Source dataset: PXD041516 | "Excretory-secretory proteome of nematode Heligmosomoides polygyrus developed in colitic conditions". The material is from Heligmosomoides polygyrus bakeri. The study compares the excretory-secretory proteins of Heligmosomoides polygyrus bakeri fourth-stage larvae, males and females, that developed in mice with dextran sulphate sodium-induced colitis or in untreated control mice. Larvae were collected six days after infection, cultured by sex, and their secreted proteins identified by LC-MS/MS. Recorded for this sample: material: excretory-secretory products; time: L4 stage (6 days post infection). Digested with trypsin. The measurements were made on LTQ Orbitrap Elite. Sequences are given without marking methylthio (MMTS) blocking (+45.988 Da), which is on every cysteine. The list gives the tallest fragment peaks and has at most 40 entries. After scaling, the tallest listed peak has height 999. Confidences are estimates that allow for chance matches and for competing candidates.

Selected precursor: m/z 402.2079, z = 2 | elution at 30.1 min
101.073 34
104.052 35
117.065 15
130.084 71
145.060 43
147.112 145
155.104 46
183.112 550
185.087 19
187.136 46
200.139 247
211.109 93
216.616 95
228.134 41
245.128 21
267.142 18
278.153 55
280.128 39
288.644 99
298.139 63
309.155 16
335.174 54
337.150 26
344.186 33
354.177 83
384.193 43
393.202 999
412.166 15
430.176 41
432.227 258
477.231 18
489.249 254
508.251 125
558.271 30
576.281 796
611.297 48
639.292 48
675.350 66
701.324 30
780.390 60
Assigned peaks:
147.112,y1 +K
278.153,y2 +M
335.174,y3 +G
432.227,y4 +P
216.616,y4++
489.249,y5 +G
245.128,y5++
576.281,y6 +S
288.644,y6++
675.350,y7 +V
228.134,b2 +QV
130.084,y1-NH3
558.271,y6-H2O
280.128,y6-NH3++
211.109,b2-NH3
298.139,b3-NH3
354.177,b4-H2O
508.251,b6-H2O
639.292,b7-H2O
101.073,a1
200.139,a2
393.202,p-H2O++
117.065,int. SG-CO
145.060,int. SG
104.052,immonium M
Suggested sequence: QVSGPGMK
Reliability: 99%
Other candidates: none found
Modifications: none; Theoretical neutral mass: 802.4007 Da; Mass error: +0.7 ppm; Bonds covered: 7 of 7